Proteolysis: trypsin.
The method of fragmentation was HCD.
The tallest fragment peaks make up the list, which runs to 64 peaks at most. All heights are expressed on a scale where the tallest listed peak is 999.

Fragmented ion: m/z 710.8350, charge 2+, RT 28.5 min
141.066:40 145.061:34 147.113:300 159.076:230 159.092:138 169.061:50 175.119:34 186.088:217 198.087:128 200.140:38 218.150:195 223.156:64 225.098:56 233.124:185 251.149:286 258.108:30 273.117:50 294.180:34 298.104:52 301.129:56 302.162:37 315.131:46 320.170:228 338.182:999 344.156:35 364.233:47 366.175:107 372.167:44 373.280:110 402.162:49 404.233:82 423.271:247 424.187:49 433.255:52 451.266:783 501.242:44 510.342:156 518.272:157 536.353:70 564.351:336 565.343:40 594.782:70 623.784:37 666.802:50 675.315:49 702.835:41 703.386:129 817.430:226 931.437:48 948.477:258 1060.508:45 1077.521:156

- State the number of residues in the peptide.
  Length: 13 residues.

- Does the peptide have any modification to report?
  No modification to report.

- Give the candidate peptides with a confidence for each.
  ASGQEMNGKNWAK (confidence 99%)

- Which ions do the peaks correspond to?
  141.066 b2-H2O+, 147.113 y1+, 159.076 b2+, 159.092 imm W, 198.087 b3-H2O+, 200.140 y2-H2O+, 218.150 y2+, 273.117 SGQ internal, 315.131 GQE internal, 344.156 b4+, 372.167 NWA internal, 402.162 SGQE internal, 404.233 y3+, 501.242 y4-NH3+, 518.272 y4+, 594.782 y10-NH3++, 666.802 y12-NH3++, 675.315 y12++, 703.386 y6+, 817.430 y7+, 931.437 y8-NH3+, 948.477 y8+, 1077.521 y9+

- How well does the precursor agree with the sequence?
  With a calculated m/z of 710.8355, the error comes to -0.7 ppm.

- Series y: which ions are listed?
  y1, y2, y3, y4, y6, y7, y8, y9 and y12.

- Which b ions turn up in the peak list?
  b2 and b4.